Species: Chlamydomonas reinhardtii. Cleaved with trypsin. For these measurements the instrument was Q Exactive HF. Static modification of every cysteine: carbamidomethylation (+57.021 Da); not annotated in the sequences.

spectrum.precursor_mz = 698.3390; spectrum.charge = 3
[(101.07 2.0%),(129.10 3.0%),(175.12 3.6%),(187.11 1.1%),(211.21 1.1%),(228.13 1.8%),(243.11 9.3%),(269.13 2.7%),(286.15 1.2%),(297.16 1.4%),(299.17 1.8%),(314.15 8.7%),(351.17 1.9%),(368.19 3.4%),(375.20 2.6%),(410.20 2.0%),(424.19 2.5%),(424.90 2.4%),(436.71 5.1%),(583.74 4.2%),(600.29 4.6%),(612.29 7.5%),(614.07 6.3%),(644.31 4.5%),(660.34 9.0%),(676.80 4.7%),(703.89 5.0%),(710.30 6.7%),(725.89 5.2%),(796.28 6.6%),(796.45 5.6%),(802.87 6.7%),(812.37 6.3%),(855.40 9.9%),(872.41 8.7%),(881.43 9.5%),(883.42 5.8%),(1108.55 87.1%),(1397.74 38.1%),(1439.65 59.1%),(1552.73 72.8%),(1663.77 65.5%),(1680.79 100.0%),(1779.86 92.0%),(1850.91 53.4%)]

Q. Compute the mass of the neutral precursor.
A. Computed: 2091.995 Da. Method: (m/z − 1.00728) × 3.

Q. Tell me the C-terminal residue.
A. Arginine, R.

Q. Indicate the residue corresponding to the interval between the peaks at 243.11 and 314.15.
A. Observed 71.04, residue mass 71.04, matched to alanine (A).

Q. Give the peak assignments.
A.
| m/z | ion |
|---|---|
| 175.12 | y1 |
| 375.20 | y3 |
| 660.34 | y5 |
| 872.41 | y7 |
| 436.71 | y7++ |
| 1108.55 | y9 |
| 612.29 | y10++ |
| 1439.65 | y12 |
| 1552.73 | y13 |
| 1680.79 | y14 |
| 1779.86 | y15 |
| 1850.91 | y16 |
| 243.11 | b3 |
| 314.15 | b4 |
| 286.15 | y2-H2O |
| 855.40 | y7-NH3 |
| 1663.77 | y14-NH3 |
| 881.43 | y15-H2O++ |
| 228.13 | int VQ |
| 299.17 | int QAV |
| 101.07 | Imm-Q |

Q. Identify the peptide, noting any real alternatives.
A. GGQAVQLSEDHVPDREAER (confidence 0.99)

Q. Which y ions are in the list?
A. y1, y3, y5, y7, y9, y10, y12, y13, y14, y15 and y16.

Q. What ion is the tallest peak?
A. The peak at m/z 1680.79 is the ion y14, which here means the last 14 residues (QLSEDHVPDREAER), charge 1+.

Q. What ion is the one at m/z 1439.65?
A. m/z 1439.65 is assigned as y12, that is, the last 12 residues (SEDHVPDREAER), charge 1+.

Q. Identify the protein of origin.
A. PPM-type phosphatase domain-containing protein (CHLRE_08g365632v5, A0A2K3DGU8), residues 177 to 195.